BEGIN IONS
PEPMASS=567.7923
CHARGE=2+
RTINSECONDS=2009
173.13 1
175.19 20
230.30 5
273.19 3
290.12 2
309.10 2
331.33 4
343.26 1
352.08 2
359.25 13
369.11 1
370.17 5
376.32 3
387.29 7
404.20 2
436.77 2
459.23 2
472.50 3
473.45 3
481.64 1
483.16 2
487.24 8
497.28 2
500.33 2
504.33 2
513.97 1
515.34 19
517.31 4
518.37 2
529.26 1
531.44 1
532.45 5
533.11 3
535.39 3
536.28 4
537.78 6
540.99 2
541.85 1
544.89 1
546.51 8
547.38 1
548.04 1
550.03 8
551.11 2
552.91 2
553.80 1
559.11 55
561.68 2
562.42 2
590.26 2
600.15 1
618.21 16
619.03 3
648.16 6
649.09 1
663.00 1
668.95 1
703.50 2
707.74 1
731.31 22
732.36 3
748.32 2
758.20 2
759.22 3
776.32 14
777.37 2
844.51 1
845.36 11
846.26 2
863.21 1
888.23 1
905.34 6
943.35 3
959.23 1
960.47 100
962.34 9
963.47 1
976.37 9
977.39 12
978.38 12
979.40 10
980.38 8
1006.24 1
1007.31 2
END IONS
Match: [+229.1629]-EQMINDR
Assignment confidence: near certain
Other contenders: none in contention
Molecular formula: C43[13C]4H80N13[15N]O16S | Calculated mass: 1133.5702 Da | Precursor error: -0.1 ppm | Cleavages seen: 6 of 6 | Protein: Anaphase-promoting complex subunit CDC26 (Cdc26, Q99JP4) | Protein positions: 58-64 | Taxon: Mus musculus | Observed mass: 1133.570 Da | Stretches of unproven order: none
Peak assignments:
y1	175.19
b1	359.25
b2	487.24
y4	517.31
y4 iso1	518.37
p-H2O^2	559.11
a3	590.26
b3	618.21
b3 iso1	619.03
b4	731.31
b4 iso1	732.36
y6-NH3	759.22
y6	776.32
y6 iso1	777.37
b5	845.36
b5 iso1	846.26
b6-NH3	943.35
b6	960.47

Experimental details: The sample derives from Mus musculus. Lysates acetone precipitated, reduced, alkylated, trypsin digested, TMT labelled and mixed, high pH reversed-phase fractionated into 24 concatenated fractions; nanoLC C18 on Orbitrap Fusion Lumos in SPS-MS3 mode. For digestion, trypsin was used. Dissociation method: CID. The fragment scans are low resolution (about ±0.5 m/z).